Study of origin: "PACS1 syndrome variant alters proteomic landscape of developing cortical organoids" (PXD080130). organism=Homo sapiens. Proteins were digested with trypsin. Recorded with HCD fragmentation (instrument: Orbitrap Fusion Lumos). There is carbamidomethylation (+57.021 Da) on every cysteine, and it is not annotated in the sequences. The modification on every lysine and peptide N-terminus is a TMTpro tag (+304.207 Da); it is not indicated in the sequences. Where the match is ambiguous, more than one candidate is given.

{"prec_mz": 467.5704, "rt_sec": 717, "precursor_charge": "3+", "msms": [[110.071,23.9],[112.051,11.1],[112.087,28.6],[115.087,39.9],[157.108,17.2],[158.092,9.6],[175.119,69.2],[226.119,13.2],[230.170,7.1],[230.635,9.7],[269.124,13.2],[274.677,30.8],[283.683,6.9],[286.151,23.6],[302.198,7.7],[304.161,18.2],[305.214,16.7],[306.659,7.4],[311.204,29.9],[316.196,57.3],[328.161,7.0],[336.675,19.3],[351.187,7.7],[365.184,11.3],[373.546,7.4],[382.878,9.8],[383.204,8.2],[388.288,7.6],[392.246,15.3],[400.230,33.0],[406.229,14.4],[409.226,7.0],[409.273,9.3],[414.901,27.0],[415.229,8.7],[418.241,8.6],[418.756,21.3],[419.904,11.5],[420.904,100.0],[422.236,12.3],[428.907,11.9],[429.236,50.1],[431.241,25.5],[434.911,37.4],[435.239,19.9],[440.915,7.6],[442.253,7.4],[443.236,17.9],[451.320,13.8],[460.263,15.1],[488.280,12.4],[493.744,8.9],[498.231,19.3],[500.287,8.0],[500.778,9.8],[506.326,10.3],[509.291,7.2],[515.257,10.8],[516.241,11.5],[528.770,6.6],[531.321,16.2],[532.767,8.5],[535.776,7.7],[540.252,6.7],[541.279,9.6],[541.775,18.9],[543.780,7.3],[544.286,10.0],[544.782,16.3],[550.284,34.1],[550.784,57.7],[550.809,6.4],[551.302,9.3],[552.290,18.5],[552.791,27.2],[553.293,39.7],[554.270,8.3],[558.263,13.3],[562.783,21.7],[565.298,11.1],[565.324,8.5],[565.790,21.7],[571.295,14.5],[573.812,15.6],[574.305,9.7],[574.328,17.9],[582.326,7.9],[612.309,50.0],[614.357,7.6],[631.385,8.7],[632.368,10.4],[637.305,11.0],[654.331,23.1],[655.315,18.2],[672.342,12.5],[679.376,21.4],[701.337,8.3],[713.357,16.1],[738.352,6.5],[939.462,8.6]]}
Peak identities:
y1 +R 175.119
y2 +E 304.161
y3 +R 460.263
y3(2+) 230.635
y5 +PD 672.342
y5(2+) 336.675
b1 +S 392.246
b2(2+) +R 274.677
b3(2+) +T(ph) 365.184
y1-H2O 157.108
y1-NH3 158.092
y2-H2O 286.151
y3-H2O 442.253
y3-NH3 443.236
y4-NH3 558.263
y5-H2O 654.331
y5-NH3 655.315
y5-NH3(2+) 328.161
b2-NH3 531.321
b3-H3PO4 631.385
b3-H3PO4(2+) 316.196
b5-H3PO4(2+) 422.236
b6-H3PO4(2+) 500.287
parent-H3PO4(3+) 434.911
PDRE internal 498.231
imm R-NH3 112.087
tag ion 305.214
Proposed peptide: SRT(ph)PDRER (0.99)
Modified residues: phosphorylation on T3
Chemical formula: C47[13C]7H95N18[15N]2O21P
Precursor mass error: -0.0 ppm
Backbone bonds with an ion: 6 of 7
Protein match: Probable ATP-dependent RNA helicase DDX23 (DDX23, Q9BUQ8)
Position in protein: 23-30
Order taken from the database: P4-D5